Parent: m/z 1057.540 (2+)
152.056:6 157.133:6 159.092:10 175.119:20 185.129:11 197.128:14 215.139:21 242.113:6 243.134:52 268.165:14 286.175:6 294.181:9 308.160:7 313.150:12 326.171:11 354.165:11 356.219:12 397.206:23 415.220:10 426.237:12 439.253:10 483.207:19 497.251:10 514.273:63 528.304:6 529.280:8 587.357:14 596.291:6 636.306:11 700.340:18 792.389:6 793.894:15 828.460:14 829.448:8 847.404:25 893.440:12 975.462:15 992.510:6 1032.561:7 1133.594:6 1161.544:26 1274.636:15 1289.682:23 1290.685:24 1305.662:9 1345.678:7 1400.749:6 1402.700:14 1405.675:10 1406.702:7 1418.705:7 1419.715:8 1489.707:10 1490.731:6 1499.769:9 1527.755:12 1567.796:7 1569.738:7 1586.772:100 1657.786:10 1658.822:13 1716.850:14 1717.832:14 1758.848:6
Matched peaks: 175.119 is y1, 514.273 is y5, 700.340 is y7, 847.404 is y8, 975.462 is y9, 1161.544 is y10, 1274.636 is y11, 1345.678 is y12, 1402.700 is y13, 1489.707 is y14, 1586.772 is y15, 793.894 is y15^2+, 1657.786 is y16, 1758.848 is y17, 243.134 is b2, 356.219 is b3, 528.304 is b5, 497.251 is y5-NH3, 1569.738 is y15-NH3, 439.253 is b4-H2O, 215.139 is a2, 157.133 is int(AL-CO), 185.129 is int(AL), 242.113 is int(PSG), 268.165 is int(LTA-H2O), 286.175 is int(LTA), 313.150 is int(APSG), 415.220 is int(ELTA), 426.237 is int(PSGAL), 159.092 is imm(W)
Match: LELTAPSGALWQFGEPGANR - 99%
Mods: none | Formula: C95H144N26O29 | Cleavages seen: 14 of 19 | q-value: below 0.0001 | From protein: Mycothiol-dependent maleylpyruvate isomerase metal-binding domain-containing protein (SPO0581, Q5LVW4) | Location: 186-205 | Taxon: Ruegeria pomeroyi | Stretches of unproven order: L1-E2, G14-E15, P16-N19

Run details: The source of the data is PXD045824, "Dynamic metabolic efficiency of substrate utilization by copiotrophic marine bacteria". The study covers Alteromonas macleodii and Ruegeria pomeroyi DSS-3. Two copiotrophic marine bacteria, Ruegeria pomeroyi DSS-3 and Alteromonas macleodii MIT1002, were grown in batch culture on glucose, acetate, or both at equal carbon equivalents. Growth, uptake, respiration and gene and protein expression were followed through the growth cycle to understand determinants of bacterial growth and carbon use efficiency. Proteomes of biological triplicates were measured by label-free LC-MS/MS. Digestion was done with trypsin. What were the spectra measured on? Orbitrap Fusion.